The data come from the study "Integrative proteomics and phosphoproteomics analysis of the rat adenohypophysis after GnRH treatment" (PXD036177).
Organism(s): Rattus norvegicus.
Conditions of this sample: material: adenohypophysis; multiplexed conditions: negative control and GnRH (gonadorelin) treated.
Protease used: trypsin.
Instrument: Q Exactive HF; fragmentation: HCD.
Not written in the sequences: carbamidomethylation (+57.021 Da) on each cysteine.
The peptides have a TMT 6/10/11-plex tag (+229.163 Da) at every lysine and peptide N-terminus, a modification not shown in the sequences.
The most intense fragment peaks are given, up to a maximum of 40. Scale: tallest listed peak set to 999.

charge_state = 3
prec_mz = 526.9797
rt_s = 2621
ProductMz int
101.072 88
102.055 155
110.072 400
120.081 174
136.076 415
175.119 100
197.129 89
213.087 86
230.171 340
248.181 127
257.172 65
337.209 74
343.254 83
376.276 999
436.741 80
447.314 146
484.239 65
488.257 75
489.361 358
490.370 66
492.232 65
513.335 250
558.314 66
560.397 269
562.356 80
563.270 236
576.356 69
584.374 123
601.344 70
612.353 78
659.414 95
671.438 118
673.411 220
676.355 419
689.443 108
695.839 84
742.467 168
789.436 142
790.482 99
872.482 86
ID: M(ox)DAILTEAIK
Match confidence: 99%
Theoretical neutral mass: 1577.9104 Da | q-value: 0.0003 | Species: Rattus norvegicus | Observed mass: 1577.917 Da
Ions assigned: 376.276 (y1); 489.361 (y2); 560.397 (y3); 689.443 (y4); 790.482 (y5); 492.232 (b2); 563.270 (b3); 676.355 (b4); 789.436 (b5); 612.353 (b4-64); 872.482 (b6-18); 102.055 (imm(E)); 230.171 (whole tag)